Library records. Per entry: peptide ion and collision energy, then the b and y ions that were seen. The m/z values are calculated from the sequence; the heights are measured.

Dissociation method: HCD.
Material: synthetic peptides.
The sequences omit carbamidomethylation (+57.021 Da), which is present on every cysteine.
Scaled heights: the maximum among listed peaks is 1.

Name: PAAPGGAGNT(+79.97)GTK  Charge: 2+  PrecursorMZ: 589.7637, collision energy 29
1081.467   0.090 y12
1010.430   0.120 y11
939.393   0.960 y10
842.340   0.210 y9
785.319   0.080 y8
728.297   0.030 y7
657.260   0.070 y6
505.719   0.300 y11^2
470.200   0.600 y10^2
337.187   0.030 b4
305.182   0.090 y3
240.134   1.000 b3
169.097   0.820 b2
147.113   0.050 y1

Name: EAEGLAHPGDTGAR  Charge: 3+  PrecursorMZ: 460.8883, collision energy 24
810.385   0.020 y8
673.326   0.610 y7
626.307   0.080 y13^2
590.789   0.390 y12^2
576.274   0.030 y6
526.268   1.000 y11^2
519.252   0.010 y5
497.757   0.190 y10^2
441.215   0.580 y9^2
405.696   0.170 y8^2
404.225   0.080 y4
403.196   0.060 b8^2
337.167   0.110 y7^2
303.178   0.030 y3
202.616   0.010 y4^2
201.087   0.070 b2

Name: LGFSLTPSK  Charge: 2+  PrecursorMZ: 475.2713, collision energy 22
836.451   1.000 y8
803.430   0.010 b8
779.430   0.700 y7
632.361   0.920 y6
619.345   0.060 b6
545.329   0.330 y5
518.297   0.060 b5
432.245   0.380 y4
418.729   0.020 y8^2
405.213   0.100 b4
390.219   0.670 y7^2
331.198   0.390 y3
318.181   0.180 b3
234.145   0.030 y2
171.113   0.450 b2
147.113   0.040 y1

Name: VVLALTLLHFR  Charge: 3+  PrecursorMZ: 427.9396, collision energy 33
970.583   0.310 y8
899.546   0.420 y7
786.462   1.000 y6
685.414   0.520 y5
572.330   0.650 y4
542.337   0.040 y9^2
485.795   0.110 y8^2
459.246   0.490 y3
450.277   0.180 y7^2
393.735   0.210 y6^2
343.211   0.100 y5^2
322.187   0.200 y2
312.228   0.020 b3
286.669   0.070 y4^2
230.127   0.090 y3^2
199.144   0.410 b2
175.119   0.210 y1

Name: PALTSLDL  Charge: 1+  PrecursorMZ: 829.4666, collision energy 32
698.372   0.430 b7
661.377   0.040 y6
583.345   0.100 b6
548.293   0.070 y5
470.261   0.370 b5
447.245   0.040 y4
383.229   0.480 b4
360.213   0.080 y3
282.181   0.870 b3
247.129   0.130 y2
169.097   1.000 b2
132.102   0.040 y1

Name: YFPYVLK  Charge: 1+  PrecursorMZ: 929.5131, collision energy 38
619.381   0.510 y5
571.255   0.070 b4
522.329   0.170 y4
408.192   0.560 b3
359.265   0.460 y3
311.139   1.000 b2
260.197   0.590 y2
147.113   0.550 y1

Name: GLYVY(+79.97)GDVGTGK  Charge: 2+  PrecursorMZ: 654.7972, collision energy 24
1138.482   0.080 y10
975.418   0.270 y9
947.391   0.010 b8
876.350   0.360 y8
676.274   0.040 b5
633.320   0.130 y7
626.286   0.020 y11^2
576.299   0.010 y6
569.744   1.000 y10^2
488.213   0.150 y9^2
461.272   0.040 y5
433.245   0.060 b4
362.203   0.050 y4
334.176   0.220 b3
305.182   0.010 y3
204.134   0.020 y2
171.113   0.040 b2

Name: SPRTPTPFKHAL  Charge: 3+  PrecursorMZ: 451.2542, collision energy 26
1012.557   0.040 b9
884.462   0.020 b8
813.462   0.020 y7
712.414   1.000 y6
640.341   0.490 b6
632.862   0.060 y11^2
615.361   0.200 y5
610.830   0.270 b11^2
575.312   0.080 b10^2
468.293   0.110 y4
442.241   0.320 b4
369.201   0.030 b7^2
356.711   0.760 y6^2
341.193   0.050 b3
340.198   0.200 y3
320.674   0.290 b6^2
270.150   0.200 b5^2
221.624   0.040 b4^2
203.139   0.080 y2
185.092   0.020 b2
171.100   0.010 b3^2
132.102   0.230 y1

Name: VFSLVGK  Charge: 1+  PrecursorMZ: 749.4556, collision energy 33
650.387   0.090 y6
603.350   0.050 b6
546.329   0.100 b5
503.319   0.350 y5
447.260   0.530 b4
416.287   0.240 y4
334.176   1.000 b3
303.203   0.820 y3
247.144   0.440 b2
204.134   0.500 y2
147.113   0.120 y1

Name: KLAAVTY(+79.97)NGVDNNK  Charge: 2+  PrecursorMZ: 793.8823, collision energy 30
1458.662   0.210 y13
1440.652   0.063 b13
1345.578   0.695 y12
1326.609   0.074 b12
1274.541   0.558 y11
1212.566   0.326 b11
1203.504   0.695 y10
1104.436   1.000 y9
1097.539   0.326 b10
1003.388   0.274 y8
998.471   0.084 b9
941.449   0.095 b8
827.406   0.063 b7
760.358   0.295 y7
646.315   0.242 y6
584.377   0.105 b6
552.721   0.063 y9^2
499.739   0.053 b9^2
490.226   0.379 y4
483.329   0.463 b5
384.261   0.347 b4
375.199   0.379 y3
313.223   0.263 b3
261.156   0.105 y2
242.186   0.200 b2
147.113   0.074 y1

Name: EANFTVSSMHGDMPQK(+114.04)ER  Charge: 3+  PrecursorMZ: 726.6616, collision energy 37
1516.663   0.110 y12
1429.631   0.080 y11
1342.599   0.090 y10
1211.559   0.410 y9
1074.500   1.000 y8
1017.478   0.240 y7
932.427   0.050 y15^2
902.451   0.760 y6
858.893   0.130 y14^2
808.369   0.110 y13^2
771.411   0.770 y5
758.835   0.230 y12^2
715.319   0.100 y11^2
674.358   0.110 y4
671.803   0.080 y10^2
606.283   0.540 y9^2
581.253   0.030 b11^2
546.299   0.100 y3
386.209   0.050 y5^2
315.130   0.120 b3
304.162   0.050 y2
201.087   0.160 b2
175.119   0.240 y1

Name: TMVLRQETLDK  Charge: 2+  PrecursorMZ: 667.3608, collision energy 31
1187.609   0.177 b10
1101.626   0.141 y9
1072.582   0.118 b9
1002.558   0.376 y8
959.498   0.094 b8
889.474   0.024 y7
858.450   0.082 b7
616.837   0.024 y10^2
551.317   0.035 y9^2
501.783   0.247 y8^2
476.271   0.047 y4
375.224   0.035 y3
332.164   0.153 b3
262.140   0.177 y2
233.095   0.106 b2
147.113   1.000 y1

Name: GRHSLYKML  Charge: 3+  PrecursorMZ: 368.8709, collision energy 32
842.463   0.170 b7
714.368   0.700 b6
554.301   0.080 y4
551.305   1.000 b5
487.255   0.190 b8^2
438.221   0.690 b4
391.237   0.190 y3
351.189   0.570 b3
276.156   0.080 b5^2
263.142   0.120 y2
219.614   0.270 b4^2
214.130   0.740 b2
196.122   0.060 y3^2
176.098   0.380 b3^2
132.102   0.380 y1

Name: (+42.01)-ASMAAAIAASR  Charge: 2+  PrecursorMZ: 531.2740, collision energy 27
861.461   0.090 y9
730.421   0.750 y8
729.360   0.090 b8
659.383   1.000 y7
658.323   0.260 b7
588.346   0.740 y6
545.239   0.570 b6
517.309   0.700 y5
474.750   0.080 y10^2
474.202   0.640 b5
431.234   0.090 y9^2
404.225   0.640 y4
403.165   0.820 b4
333.188   0.380 y3
332.127   0.580 b3
262.151   0.150 y2
201.087   0.120 b2
175.119   0.150 y1